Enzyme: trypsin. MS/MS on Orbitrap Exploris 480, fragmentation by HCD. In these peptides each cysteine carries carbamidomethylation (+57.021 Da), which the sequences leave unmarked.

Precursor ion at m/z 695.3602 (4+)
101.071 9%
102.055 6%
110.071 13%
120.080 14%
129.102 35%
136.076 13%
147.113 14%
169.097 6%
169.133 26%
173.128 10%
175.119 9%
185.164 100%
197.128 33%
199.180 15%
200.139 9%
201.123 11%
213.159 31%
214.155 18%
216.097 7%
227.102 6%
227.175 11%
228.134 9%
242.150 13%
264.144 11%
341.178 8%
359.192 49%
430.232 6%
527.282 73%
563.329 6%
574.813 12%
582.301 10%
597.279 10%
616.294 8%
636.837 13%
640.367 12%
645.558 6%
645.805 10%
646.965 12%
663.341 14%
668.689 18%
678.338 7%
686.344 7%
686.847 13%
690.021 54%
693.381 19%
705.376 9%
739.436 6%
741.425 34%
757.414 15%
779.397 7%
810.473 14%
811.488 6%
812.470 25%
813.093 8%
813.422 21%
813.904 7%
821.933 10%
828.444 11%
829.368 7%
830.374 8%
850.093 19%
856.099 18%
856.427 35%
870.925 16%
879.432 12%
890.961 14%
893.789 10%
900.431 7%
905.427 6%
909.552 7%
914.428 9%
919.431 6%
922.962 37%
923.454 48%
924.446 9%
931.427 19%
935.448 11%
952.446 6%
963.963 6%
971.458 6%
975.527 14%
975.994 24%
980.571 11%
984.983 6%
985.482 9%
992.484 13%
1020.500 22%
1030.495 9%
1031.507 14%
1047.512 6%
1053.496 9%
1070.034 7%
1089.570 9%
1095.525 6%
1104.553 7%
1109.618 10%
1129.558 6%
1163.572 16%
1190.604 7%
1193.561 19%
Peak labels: 147.113 [y1]; 359.192 [y3]; 430.232 [y4]; 527.282 [y5]; 264.144 [y5(2+)]; 640.367 [y6]; 739.436 [y7]; 810.473 [y8]; 980.571 [y10]; 1109.618 [y11]; 705.376 [y13(2+)]; 813.422 [y15(2+)]; 870.925 [y16(2+)]; 975.994 [y18(2+)]; 1104.553 [y20(2+)]; 779.397 [y21(3+)]; 856.099 [y23(3+)]; 893.789 [y24(3+)]; 213.159 [b2]; 828.444 [b7]; 935.448 [b16(2+)]; 984.983 [b17(2+)]; 1020.500 [b18(2+)]; 1070.034 [b19(2+)]; 129.102 [y1-H2O]; 341.178 [y3-H2O]; 1031.507 [y19-NH3(2+)]; 185.164 [a2]; 242.150 [internal AVA]; 101.071 [imm(Q)]; 102.055 [imm(E)]; 110.071 [imm(H)]; 136.076 [imm(Y)]; 856.427 [y23(3+)+i]; 985.482 [b17(2+)+i]
Best match: VIETKEQPLDTDYHEAVAVIPAPDK (99%)
Elemental formula: C124H196N30O42; Bonds covered: 18 of 24; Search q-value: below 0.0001; Protein: Protein GrpE (grpE, A0A415ANI8); Position in protein: 156-180